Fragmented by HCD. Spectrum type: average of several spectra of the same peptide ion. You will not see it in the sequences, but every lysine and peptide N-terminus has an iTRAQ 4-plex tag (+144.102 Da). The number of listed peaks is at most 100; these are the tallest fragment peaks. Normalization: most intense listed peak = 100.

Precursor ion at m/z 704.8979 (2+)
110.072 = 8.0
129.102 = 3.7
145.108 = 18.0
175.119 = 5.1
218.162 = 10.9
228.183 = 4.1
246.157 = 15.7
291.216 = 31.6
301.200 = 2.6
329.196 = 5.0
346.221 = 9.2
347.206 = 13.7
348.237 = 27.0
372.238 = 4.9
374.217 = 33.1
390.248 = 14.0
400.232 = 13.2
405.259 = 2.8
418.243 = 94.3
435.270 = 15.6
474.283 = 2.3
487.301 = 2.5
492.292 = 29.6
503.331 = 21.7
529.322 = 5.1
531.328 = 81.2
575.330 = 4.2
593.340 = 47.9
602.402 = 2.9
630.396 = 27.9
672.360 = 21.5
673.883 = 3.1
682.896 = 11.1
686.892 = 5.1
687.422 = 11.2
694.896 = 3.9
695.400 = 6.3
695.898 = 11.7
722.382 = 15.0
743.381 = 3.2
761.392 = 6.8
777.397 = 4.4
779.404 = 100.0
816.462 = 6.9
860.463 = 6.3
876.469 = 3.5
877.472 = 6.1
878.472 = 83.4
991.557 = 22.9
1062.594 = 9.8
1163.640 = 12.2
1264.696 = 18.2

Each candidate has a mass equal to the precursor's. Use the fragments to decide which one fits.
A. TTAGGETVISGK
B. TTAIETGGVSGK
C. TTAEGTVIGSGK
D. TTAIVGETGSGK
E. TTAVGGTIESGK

Chosen: D (TTAIVGETGSGK).

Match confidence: very high, 99%
Ions assigned: 145.108 = whole tag | 218.162 = a1 | 246.157 = b1 | 291.216 = y1 | 329.196 = b2-H2O | 347.206 = b2 | 348.237 = y2 | 390.248 = a3 | 400.232 = b3-H2O | 418.243 = b3 | 435.270 = y3 | 474.283 = y4-H2O | 492.292 = y4 | 503.331 = a4 | 531.328 = b4 | 575.330 = y5-H2O | 593.340 = y5 | 602.402 = a5 | 630.396 = b5 | 687.422 = b6 | 695.898 = precursor-H2O^2 | 722.382 = y6 | 761.392 = y7-H2O | 779.404 = y7 | 816.462 = b7 | 860.463 = y8-H2O | 878.472 = y8 | 991.557 = y9 | 1062.594 = y10 | 1163.640 = y11